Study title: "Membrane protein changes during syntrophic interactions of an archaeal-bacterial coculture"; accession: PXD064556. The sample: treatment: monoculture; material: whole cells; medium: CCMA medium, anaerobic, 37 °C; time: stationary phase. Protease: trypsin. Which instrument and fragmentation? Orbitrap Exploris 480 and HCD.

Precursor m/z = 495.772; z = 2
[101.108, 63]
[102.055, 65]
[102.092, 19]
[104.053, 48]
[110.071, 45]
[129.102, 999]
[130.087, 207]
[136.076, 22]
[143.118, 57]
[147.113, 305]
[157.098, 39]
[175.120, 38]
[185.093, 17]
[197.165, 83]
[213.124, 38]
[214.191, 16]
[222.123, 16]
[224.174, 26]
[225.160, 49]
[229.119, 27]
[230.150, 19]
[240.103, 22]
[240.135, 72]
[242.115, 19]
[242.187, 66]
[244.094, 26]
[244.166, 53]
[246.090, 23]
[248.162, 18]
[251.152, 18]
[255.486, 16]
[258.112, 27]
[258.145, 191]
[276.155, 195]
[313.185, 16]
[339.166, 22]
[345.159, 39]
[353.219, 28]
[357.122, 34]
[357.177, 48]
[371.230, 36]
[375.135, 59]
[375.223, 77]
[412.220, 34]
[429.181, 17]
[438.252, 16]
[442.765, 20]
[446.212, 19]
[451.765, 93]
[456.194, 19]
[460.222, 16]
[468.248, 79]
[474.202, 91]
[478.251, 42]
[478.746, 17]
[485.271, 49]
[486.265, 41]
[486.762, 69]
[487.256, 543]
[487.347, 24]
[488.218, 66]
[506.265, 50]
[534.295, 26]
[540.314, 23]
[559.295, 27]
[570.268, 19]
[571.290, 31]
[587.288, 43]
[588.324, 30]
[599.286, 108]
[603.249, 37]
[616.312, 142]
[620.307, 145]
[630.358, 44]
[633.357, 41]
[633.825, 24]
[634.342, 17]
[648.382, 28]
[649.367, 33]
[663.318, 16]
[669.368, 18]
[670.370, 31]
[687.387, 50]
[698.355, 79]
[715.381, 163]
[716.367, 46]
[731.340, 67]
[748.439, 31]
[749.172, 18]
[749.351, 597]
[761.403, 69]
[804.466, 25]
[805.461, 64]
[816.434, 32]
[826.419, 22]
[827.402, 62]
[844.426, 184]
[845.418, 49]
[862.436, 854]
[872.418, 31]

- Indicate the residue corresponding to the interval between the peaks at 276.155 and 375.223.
  Here the gap is 99.068, a match for valine (V) with its residue mass of 99.068.

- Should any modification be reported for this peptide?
  The answer is no.

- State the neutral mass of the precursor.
  Applying (m/z − 1.00728) × 2 yields 989.529 Da.

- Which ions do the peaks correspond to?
  y1 = 147.113 | y2 = 276.155 | y3 = 375.223 | y4 = 506.265 | y5 = 620.307 | y6 = 749.351 | y7 = 862.436 | b2 = 242.187 | b3 = 371.230 | b4 = 485.271 | b5 = 616.312 | b6 = 715.381 | b7 = 844.426 | y1-H2O = 129.102 | y1-NH3 = 130.087 | y2-H2O = 258.145 | y6-H2O = 731.340 | y7-NH3 = 845.418 | b2-H2O = 224.174 | b2-NH3 = 225.160 | b3-H2O = 353.219 | b4-NH3 = 468.248 | b5-NH3 = 599.286 | b6-NH3 = 698.355 | b7-H2O = 826.419 | b7-NH3 = 827.402 | a1 = 101.108 | a2 = 214.191 | a6 = 687.387 | a7 = 816.434 | precursor-H2O++ = 486.762 | precursor-NH3++ = 487.256 | int VE = 229.119 | int EN = 244.094 | int NM = 246.090 | int LEN-H2O = 339.166 | int NMV = 345.159 | int ENM-H2O = 357.122 | int LEN = 357.177 | int ENM = 375.135 | int ENMV = 474.202 | int LENM = 488.218 | Imm-E = 102.055 | Imm-M = 104.053

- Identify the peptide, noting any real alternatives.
  1. KLENMVEK [99%]

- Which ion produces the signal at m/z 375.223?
  The peak at m/z 375.223 is y3: the last 3 residues (VEK), charge 1+.

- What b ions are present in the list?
  b2, b3, b4, b5, b6 and b7.